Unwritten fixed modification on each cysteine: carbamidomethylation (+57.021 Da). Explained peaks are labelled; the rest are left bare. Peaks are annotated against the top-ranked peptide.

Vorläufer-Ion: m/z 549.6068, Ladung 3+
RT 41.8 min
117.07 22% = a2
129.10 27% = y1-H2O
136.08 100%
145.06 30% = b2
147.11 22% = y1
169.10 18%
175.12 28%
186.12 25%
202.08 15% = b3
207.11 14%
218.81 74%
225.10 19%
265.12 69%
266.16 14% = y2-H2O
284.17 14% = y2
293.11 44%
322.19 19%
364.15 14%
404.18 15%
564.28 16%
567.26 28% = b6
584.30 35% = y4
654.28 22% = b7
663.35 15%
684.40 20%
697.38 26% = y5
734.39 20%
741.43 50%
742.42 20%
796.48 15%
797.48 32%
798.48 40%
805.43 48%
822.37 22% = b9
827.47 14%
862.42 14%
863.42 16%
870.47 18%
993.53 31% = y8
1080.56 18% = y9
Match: SGGEVHSPAQLWNHK
Probability: 0.99
Other possibilities: none close
Theoretical neutral mass: 1645.7961 Da
Species: Drosophila melanogaster
Measured neutral mass: 1645.799 Da

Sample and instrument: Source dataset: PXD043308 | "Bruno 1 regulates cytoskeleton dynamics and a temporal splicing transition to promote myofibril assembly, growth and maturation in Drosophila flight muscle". The sample under study is from Drosophila melanogaster. Sample details: material: flight muscle. Enzymatic digestion was performed using trypsin. Which instrument and fragmentation? Q Exactive HF and HCD.